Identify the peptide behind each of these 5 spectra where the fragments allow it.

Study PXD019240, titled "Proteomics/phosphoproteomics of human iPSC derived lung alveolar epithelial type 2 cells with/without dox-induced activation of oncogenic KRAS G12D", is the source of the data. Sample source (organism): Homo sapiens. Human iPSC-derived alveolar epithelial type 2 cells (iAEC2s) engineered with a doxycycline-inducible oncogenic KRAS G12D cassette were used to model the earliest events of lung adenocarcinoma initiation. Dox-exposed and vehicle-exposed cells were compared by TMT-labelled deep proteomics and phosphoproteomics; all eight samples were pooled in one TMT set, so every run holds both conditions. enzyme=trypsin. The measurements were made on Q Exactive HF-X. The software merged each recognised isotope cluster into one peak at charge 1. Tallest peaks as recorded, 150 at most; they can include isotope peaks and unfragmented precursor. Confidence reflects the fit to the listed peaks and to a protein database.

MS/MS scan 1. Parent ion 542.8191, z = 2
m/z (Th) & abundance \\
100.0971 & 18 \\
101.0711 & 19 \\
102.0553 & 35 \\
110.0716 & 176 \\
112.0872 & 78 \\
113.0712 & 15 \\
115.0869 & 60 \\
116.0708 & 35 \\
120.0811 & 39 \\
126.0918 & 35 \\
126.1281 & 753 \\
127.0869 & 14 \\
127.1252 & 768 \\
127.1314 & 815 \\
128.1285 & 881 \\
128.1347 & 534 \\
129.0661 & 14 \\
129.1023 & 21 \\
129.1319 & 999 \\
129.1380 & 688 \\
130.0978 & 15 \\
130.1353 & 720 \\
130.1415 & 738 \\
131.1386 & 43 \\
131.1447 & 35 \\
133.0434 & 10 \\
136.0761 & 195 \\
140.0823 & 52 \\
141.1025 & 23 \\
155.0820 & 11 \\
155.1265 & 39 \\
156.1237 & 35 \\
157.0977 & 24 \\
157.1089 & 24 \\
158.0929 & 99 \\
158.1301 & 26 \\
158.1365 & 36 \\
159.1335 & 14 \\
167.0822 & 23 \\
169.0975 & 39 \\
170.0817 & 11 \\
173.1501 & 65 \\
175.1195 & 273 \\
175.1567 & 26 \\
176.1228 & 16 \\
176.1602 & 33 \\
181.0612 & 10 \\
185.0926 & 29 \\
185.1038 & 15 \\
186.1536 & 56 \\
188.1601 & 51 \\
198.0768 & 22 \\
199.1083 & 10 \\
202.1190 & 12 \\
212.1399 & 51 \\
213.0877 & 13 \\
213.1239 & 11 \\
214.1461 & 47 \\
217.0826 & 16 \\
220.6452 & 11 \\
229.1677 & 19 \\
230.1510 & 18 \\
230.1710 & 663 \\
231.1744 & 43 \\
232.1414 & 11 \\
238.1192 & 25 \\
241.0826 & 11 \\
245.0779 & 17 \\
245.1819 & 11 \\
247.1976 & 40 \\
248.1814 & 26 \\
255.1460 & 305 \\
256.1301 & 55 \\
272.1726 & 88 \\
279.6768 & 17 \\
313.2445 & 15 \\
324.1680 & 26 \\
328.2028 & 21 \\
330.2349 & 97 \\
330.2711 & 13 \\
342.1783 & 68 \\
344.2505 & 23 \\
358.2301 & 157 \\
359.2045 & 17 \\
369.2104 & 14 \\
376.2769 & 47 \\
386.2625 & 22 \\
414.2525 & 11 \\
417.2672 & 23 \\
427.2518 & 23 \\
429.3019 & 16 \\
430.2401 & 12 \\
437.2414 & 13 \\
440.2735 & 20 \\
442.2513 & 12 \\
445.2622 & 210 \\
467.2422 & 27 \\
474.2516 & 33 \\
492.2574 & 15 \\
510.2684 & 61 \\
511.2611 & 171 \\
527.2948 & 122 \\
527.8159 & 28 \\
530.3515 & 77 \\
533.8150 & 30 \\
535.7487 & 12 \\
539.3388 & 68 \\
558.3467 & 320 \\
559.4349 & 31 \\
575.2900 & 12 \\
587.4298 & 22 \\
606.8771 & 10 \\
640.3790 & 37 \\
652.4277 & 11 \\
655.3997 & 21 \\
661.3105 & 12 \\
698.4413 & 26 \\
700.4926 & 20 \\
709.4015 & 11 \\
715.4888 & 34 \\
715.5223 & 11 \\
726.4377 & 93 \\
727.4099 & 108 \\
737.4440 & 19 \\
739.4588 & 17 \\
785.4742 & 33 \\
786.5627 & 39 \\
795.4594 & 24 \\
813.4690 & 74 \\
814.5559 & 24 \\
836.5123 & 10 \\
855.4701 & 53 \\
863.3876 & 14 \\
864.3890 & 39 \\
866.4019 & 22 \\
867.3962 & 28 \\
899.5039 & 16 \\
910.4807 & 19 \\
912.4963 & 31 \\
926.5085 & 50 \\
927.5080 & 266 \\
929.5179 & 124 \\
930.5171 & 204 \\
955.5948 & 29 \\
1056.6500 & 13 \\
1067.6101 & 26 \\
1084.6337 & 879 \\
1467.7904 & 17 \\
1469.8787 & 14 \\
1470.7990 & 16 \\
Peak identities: 175.1195 is y1, 272.1726 is y2, 359.2045 is y3, 430.2401 is y4, 527.2948 is y5, 640.3790 is y6, 727.4099 is y7, 358.2301 is b1, 445.2622 is b2, 558.3467 is b3, 655.3997 is b4, 726.4377 is b5, 813.4690 is b6, 157.1089 is y1-H2O, 158.0929 is y1-NH3, 255.1460 is y2-NH3, 342.1783 is y3-NH3, 510.2684 is y5-NH3, 427.2518 is b2-H2O, 795.4594 is b6-H2O, 330.2349 is a1, 417.2672 is a2, 530.3515 is a3, 698.4413 is a5, 785.4742 is a6, 533.8150 is p-H2O^2+, 1084.6337 is p, 238.1192 is int(PAS-H2O), 256.1301 is int(PAS), 101.0711 is immonium Q, 112.0872 is immonium R-NH3, 230.1710 is cleaved tag, 126.1281 is reporter ion, 127.1252 is reporter ion, 127.1314 is reporter ion, 128.1285 is reporter ion, 128.1347 is reporter ion, 129.1319 is reporter ion, 129.1380 is reporter ion, 130.1353 is reporter ion, 130.1415 is reporter ion, 131.1386 is reporter ion, 131.1447 is reporter ion, 176.1228 is y1 13C, 231.1744 is cleaved tag 13C
Leading candidate: [+229.1629]-QSLPASPR
Confidence in the match: 0.90
Alternatives: none close
Precursor mass error: -0.3 ppm | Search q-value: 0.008 | Protein: MAP7 domain-containing protein 1 (MAP7D1, Q3KQU3) | Residues: 441-448

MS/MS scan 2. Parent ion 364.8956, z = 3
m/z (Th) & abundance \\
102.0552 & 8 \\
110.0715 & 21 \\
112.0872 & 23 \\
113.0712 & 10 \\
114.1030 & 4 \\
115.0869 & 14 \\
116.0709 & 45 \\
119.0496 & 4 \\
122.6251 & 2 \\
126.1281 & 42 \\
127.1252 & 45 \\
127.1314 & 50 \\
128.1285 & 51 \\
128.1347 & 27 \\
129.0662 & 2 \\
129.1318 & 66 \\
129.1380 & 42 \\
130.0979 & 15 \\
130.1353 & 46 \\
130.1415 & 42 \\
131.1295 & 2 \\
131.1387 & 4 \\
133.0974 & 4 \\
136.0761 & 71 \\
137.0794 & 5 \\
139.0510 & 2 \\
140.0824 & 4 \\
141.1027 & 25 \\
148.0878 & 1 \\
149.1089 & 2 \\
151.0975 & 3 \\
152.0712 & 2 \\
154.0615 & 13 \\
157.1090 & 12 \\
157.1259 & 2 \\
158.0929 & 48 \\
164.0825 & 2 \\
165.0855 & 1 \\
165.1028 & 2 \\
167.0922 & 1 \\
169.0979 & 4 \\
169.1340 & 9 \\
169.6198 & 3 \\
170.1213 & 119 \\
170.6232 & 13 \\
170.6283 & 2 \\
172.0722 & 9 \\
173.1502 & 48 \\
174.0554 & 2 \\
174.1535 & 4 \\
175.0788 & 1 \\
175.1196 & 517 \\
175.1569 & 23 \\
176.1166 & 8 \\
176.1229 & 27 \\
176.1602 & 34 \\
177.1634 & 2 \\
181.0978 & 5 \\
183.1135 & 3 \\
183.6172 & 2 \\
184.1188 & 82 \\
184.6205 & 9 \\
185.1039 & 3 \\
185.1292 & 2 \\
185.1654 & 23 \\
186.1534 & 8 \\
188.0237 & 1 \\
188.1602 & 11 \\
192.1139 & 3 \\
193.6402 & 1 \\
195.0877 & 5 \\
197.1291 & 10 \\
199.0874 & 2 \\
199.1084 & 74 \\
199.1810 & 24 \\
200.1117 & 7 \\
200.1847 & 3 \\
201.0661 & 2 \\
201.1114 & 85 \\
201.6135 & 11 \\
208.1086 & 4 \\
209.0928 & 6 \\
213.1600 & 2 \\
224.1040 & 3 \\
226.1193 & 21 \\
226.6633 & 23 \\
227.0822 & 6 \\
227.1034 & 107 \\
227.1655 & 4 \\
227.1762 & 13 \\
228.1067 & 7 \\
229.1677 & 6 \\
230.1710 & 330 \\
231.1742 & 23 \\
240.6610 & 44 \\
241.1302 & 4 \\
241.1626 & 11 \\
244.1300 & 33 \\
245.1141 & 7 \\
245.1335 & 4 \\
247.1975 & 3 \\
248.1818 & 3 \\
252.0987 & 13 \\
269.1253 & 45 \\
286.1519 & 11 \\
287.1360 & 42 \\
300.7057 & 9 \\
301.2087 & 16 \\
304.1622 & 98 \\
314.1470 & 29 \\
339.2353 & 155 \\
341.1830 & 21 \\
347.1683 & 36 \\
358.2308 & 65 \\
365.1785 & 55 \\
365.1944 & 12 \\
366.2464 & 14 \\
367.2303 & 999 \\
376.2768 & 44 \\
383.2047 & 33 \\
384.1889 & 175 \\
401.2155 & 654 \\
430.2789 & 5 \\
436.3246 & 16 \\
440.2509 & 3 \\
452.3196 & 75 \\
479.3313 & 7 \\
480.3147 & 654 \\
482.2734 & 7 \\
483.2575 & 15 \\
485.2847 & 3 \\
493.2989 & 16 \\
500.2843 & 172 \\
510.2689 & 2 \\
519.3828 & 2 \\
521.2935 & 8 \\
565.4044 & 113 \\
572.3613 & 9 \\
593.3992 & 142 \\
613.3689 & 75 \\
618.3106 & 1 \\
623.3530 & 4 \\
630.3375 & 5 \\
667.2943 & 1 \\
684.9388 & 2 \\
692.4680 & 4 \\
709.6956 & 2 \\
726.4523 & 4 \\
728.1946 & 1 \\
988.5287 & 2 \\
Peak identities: 175.1196 is y1, 304.1622 is y2, 401.2155 is y3, 201.1114 is y3^2+, 500.2843 is y4, 613.3689 is y5, 726.4523 is y6, 367.2303 is b1, 184.1188 is b1^2+, 480.3147 is b2, 240.6610 is b2^2+, 593.3992 is b3, 692.4680 is b4, 157.1090 is y1-H2O, 158.0929 is y1-NH3, 286.1519 is y2-H2O, 287.1360 is y2-NH3, 383.2047 is y3-H2O, 384.1889 is y3-NH3, 482.2734 is y4-H2O, 483.2575 is y4-NH3, 339.2353 is a1, 452.3196 is a2, 565.4044 is a3, 169.1340 is int(VP-CO), 185.1654 is int(LV-CO), 197.1291 is int(VP), 199.1084 is int(PE-CO), 199.1810 is int(LL-CO), 209.0928 is int(PE-H2O), 213.1600 is int(LV), 227.1034 is int(PE), 227.1762 is int(LL), 102.0552 is immonium E, 110.0715 is immonium H, 112.0872 is immonium R-NH3, 230.1710 is cleaved tag, 126.1281 is reporter ion, 127.1252 is reporter ion, 127.1314 is reporter ion, 128.1285 is reporter ion, 128.1347 is reporter ion, 129.1318 is reporter ion, 129.1380 is reporter ion, 130.1353 is reporter ion, 130.1415 is reporter ion, 131.1387 is reporter ion, 176.1229 is y1 13C, 184.6205 is b1^2+ 13C, 200.1117 is int(PE-CO) 13C, 200.1847 is int(LL-CO) 13C, 201.6135 is y3^2+ 13C, 228.1067 is int(PE) 13C, 231.1742 is cleaved tag 13C, 241.1626 is b2^2+ 13C
Leading candidate: [+229.1629]-HLLVPER
Confidence in the match: 0.85
Alternatives: none close
Precursor mass error: -0.4 ppm | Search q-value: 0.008 | Protein: Nuclear pore complex protein Nup214 (NUP214, P35658) | Residues: 848-854

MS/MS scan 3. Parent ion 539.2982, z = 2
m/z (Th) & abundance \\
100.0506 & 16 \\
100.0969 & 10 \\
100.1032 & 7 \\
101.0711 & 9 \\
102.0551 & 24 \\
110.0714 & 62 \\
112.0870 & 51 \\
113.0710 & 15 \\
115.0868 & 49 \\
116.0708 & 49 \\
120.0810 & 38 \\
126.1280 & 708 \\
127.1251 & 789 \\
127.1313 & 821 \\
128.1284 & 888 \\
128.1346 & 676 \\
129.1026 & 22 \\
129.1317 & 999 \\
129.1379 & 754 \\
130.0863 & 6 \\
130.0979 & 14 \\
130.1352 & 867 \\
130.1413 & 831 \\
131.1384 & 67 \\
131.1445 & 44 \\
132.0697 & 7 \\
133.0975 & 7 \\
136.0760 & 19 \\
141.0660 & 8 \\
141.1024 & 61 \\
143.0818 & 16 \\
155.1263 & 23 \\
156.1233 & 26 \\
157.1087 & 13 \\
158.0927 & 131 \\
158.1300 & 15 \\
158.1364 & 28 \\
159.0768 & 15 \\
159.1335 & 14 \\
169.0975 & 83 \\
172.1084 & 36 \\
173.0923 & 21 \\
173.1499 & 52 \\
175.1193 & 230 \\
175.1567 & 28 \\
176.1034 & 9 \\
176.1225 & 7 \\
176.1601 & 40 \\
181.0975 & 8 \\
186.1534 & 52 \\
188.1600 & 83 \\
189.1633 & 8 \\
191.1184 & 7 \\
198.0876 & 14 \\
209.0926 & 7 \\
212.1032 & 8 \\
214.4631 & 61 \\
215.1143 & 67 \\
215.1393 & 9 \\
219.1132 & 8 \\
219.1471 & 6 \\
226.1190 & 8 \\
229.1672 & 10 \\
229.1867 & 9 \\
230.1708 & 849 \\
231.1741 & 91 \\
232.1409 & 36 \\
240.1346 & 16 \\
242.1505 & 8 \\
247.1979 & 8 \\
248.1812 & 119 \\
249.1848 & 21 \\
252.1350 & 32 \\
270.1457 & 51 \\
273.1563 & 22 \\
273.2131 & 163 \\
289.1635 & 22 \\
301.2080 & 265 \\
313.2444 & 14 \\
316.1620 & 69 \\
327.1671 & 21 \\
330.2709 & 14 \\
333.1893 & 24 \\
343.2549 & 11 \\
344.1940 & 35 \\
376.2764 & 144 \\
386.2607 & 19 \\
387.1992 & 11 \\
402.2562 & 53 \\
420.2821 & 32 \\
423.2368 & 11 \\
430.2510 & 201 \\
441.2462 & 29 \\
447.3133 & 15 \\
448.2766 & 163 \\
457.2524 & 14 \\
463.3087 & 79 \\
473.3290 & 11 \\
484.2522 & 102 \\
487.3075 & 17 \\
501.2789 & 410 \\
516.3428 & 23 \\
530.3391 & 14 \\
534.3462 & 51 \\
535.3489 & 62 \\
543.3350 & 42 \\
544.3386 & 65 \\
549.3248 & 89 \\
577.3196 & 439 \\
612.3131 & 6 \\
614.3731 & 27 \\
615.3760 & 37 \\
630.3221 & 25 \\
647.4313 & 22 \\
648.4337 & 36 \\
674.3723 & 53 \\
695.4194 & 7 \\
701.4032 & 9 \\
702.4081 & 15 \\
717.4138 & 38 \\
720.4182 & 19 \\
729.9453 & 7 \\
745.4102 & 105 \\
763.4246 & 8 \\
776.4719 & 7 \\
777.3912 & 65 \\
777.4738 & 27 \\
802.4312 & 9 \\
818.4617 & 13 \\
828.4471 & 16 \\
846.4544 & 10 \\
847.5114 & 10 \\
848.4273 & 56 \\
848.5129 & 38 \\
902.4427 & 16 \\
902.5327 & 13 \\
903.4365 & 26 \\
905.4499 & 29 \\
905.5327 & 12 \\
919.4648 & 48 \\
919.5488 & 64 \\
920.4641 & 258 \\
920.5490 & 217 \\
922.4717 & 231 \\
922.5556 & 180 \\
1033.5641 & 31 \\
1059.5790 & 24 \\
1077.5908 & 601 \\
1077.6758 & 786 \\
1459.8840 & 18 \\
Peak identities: 175.1193 is y1, 232.1409 is y2, 333.1893 is y3, 501.2789 is y5, 630.3221 is y6, 777.3912 is y7, 301.2080 is b1, 448.2766 is b2, 577.3196 is b3, 674.3723 is b4, 745.4102 is b5, 846.4544 is b6, 157.1087 is y1-H2O, 158.0927 is y1-NH3, 215.1143 is y2-NH3, 316.1620 is y3-NH3, 387.1992 is y4-NH3, 484.2522 is y5-NH3, 612.3131 is y6-H2O, 828.4471 is b6-H2O, 273.2131 is a1, 420.2821 is a2, 549.3248 is a3, 717.4138 is a5, 818.4617 is a6, 1077.5908 is p, 252.1350 is int(PAT-H2O), 270.1457 is int(PAT), 327.1671 is int(PATG), 102.0551 is immonium E, 112.0870 is immonium R-NH3, 120.0810 is immonium F, 230.1708 is cleaved tag, 126.1280 is reporter ion, 127.1251 is reporter ion, 127.1313 is reporter ion, 128.1284 is reporter ion, 128.1346 is reporter ion, 129.1317 is reporter ion, 129.1379 is reporter ion, 130.1352 is reporter ion, 130.1413 is reporter ion, 131.1384 is reporter ion, 131.1445 is reporter ion, 176.1225 is y1 13C, 231.1741 is cleaved tag 13C
Leading candidate: [+229.1629]-AFEPATGR
Confidence in the match: 0.90
Alternatives: none close
Precursor mass error: +0.1 ppm | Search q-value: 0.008 | Protein: 4-trimethylaminobutyraldehyde dehydrogenase (ALDH9A1, P49189) | Residues: 31-38

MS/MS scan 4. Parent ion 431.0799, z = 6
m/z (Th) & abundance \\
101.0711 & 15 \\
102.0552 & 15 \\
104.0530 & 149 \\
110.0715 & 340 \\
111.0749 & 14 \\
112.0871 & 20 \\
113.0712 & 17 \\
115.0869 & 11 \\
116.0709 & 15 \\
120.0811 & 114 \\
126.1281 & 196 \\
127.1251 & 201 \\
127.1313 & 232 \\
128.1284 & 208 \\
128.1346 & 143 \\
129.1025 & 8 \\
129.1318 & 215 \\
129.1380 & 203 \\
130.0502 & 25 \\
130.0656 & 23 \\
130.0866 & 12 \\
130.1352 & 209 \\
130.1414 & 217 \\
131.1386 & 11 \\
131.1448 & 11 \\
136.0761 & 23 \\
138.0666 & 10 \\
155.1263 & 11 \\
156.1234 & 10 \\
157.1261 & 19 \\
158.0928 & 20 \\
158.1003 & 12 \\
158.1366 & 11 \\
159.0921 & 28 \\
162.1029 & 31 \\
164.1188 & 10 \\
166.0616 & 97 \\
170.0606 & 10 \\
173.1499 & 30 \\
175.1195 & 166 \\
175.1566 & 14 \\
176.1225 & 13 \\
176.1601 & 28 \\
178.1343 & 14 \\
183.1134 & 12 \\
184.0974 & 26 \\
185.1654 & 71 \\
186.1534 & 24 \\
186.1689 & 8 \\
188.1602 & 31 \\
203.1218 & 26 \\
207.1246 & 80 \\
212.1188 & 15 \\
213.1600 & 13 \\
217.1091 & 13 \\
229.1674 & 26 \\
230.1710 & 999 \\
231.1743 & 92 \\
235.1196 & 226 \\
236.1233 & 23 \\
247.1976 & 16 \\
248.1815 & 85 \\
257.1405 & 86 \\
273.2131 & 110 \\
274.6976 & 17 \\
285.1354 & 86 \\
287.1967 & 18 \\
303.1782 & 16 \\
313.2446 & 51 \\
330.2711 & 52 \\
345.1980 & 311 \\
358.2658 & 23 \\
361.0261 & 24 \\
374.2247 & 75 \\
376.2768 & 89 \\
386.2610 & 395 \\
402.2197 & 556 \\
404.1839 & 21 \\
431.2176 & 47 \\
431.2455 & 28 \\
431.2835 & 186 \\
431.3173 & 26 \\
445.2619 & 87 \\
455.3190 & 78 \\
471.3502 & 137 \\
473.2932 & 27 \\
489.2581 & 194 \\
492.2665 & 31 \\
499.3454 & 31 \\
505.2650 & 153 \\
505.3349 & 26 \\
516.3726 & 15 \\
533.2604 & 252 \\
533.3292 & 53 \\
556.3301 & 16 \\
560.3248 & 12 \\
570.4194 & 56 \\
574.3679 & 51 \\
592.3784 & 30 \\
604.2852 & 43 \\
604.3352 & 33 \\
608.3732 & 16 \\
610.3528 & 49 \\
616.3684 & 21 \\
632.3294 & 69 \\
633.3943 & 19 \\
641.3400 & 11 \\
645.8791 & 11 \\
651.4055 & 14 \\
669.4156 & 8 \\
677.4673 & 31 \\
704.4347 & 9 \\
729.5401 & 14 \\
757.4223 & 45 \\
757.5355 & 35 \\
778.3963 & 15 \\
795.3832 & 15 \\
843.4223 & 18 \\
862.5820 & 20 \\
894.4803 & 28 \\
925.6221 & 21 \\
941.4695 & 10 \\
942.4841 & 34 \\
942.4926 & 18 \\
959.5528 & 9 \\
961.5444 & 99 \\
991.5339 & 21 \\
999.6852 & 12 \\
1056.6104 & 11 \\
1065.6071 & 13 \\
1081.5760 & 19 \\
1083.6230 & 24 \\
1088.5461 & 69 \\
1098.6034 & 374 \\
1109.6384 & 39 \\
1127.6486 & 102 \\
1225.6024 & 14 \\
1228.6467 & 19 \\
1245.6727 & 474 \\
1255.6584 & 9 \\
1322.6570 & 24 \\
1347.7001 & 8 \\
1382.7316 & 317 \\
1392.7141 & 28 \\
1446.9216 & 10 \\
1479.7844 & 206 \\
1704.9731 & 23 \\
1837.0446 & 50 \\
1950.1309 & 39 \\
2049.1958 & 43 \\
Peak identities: no ion series assigned
Leading candidate: not identified

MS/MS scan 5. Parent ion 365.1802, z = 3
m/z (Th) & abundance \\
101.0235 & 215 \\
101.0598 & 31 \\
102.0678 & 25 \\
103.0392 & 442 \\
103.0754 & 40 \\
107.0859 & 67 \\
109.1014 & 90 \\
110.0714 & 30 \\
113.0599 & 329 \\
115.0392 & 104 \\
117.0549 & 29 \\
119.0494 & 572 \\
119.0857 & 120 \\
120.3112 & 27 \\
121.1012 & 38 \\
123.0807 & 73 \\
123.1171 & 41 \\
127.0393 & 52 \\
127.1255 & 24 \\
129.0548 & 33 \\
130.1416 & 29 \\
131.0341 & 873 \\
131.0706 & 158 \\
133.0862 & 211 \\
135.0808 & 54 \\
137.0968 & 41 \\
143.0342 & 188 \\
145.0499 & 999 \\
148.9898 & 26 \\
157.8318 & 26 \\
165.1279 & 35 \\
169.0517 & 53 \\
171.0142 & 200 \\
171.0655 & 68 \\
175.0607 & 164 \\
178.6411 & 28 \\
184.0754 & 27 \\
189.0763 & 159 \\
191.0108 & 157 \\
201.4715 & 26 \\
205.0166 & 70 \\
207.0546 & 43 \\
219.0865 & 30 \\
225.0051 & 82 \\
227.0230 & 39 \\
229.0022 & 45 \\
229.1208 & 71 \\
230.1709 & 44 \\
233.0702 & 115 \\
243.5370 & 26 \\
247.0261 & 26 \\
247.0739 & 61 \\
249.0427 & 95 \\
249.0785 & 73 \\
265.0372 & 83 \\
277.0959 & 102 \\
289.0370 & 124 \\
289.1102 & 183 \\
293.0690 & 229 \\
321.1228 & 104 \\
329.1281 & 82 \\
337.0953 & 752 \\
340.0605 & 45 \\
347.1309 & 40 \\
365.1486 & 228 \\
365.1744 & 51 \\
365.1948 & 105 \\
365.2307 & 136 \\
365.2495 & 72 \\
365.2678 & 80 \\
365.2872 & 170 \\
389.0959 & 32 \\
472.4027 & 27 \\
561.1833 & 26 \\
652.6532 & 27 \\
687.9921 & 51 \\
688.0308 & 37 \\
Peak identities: no ion series assigned
Leading candidate: unassigned